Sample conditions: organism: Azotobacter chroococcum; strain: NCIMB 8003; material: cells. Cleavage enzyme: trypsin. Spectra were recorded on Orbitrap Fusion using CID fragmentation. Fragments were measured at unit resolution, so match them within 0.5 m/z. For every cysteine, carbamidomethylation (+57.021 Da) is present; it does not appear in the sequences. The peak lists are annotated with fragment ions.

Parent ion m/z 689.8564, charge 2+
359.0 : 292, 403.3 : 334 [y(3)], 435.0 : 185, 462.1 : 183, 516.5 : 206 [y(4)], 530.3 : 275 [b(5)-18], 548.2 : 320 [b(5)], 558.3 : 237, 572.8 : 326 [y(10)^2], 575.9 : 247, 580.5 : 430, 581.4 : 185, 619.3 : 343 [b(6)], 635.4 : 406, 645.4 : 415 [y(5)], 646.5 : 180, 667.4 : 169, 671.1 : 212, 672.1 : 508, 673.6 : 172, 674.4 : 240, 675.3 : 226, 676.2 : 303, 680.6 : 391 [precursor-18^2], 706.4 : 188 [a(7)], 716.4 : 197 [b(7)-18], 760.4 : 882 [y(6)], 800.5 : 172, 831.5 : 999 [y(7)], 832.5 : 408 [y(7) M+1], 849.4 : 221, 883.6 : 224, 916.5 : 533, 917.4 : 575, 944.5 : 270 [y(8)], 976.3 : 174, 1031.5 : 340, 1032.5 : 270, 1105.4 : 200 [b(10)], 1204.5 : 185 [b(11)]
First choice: SFAELADELEVR [high]
Mods: none | Precursor error: +15.0 ppm | Intensity explained: 47% | Backbone bonds with an ion: 9 of 11 | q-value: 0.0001 | Measured neutral mass: 1377.698 Da | Order not fixed by the main ion series: S1-F2, A3-E4